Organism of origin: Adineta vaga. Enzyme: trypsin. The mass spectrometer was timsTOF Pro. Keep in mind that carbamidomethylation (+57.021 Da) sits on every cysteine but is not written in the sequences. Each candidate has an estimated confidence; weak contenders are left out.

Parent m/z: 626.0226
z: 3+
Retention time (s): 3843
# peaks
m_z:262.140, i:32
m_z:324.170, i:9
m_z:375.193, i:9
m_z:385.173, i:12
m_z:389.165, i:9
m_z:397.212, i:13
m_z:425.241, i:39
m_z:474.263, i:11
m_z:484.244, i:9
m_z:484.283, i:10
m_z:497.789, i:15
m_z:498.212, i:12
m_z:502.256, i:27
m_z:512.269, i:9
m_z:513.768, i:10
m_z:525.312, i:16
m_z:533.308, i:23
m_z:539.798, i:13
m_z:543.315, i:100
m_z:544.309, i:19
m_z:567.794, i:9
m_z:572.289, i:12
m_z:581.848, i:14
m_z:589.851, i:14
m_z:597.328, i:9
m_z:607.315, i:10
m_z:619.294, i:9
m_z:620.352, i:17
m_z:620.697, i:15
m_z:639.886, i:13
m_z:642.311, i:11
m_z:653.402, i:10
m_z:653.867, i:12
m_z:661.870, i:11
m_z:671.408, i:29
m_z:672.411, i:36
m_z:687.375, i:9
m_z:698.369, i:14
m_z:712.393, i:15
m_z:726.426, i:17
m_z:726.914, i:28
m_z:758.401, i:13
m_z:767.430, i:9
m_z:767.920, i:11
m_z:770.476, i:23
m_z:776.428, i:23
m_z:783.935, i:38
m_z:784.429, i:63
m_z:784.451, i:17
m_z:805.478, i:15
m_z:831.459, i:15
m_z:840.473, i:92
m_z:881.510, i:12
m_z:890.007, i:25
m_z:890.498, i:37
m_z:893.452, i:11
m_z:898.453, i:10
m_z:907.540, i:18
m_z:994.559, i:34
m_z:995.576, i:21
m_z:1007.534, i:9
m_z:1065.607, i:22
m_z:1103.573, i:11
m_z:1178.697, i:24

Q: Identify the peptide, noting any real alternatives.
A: PVLDSSVLASHVKPALDK
Estimated probability: 0.99

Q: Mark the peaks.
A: y2 (262.140), int SHV (324.170), int DSSV (389.165), int PALD (397.212), b4 (425.241), y9++ (497.789), b5 (512.269), y10++ (533.308), y5 (543.315), y11++ (589.851), parent-NH3+++ (620.352), y6-H2O (653.402), y6 (671.408), b7 (698.369), y14++ (726.426), y7 (770.476), y15++ (783.935), y15++ M+1 (784.429), y16-H2O++ (831.459), y16++ (840.473), y17++ (890.007), y8 (907.540), y9 (994.559), y10 (1065.607), y11 (1178.697)

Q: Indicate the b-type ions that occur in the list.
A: b4, b5 and b7.

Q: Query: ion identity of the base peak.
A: At m/z 543.315: y5, corresponding to the last 5 residues (PALDK), charge 1+.